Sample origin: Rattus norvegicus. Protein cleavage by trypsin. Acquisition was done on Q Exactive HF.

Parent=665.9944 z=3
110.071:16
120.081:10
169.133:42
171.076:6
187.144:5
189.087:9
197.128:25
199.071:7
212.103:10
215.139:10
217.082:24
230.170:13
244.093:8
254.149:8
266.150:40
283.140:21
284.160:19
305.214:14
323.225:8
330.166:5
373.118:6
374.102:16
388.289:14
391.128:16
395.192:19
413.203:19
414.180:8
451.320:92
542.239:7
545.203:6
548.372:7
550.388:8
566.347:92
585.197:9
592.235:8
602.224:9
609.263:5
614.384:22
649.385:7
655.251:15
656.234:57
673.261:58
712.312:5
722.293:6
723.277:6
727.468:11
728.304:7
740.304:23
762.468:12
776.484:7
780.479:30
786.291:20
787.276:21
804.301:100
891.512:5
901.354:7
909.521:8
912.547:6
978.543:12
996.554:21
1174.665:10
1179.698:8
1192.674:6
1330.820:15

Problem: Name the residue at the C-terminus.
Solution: Lysine (K)

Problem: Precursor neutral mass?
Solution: Neutral mass = 3 × (m/z − 1.00728) = 1994.961 Da.

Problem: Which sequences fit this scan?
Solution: QDM[+15.9949]PNAMPVSELTDK[+304.2071], confident

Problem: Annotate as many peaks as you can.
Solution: internal PV-28 (169.133), internal LT-28 (187.144), internal SE-28 (189.087), internal PV (197.128), internal SE-18 (199.071), internal PN (212.103), internal LT (215.139), internal SE (217.082), b2 (244.093), internal PVS-18 (266.150), internal PNA (283.140), internal PVS (284.160), cleaved tag (305.214), internal SEL (330.166), b3-18 (373.118), b3-17 (374.102), b3 (391.128), internal PVSE (413.203), internal PNAM (414.180), y1 (451.320), y2 (566.347), b5-17 (585.197), b5 (602.224), b6-64 (609.263), y3-18 (649.385), b6-18 (655.251), b6-17 (656.234), b6 (673.261), b7-64 (740.304), y4-18 (762.468), y4 (780.479), b7-18 (786.291), b7-17 (787.276), b7 (804.301), y5-18 (891.512), b8 (901.354), y5 (909.521), y6-18 (978.543), y6 (996.554), y8-18 (1174.665), y8 (1192.674)

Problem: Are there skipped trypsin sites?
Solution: Zero missed sites.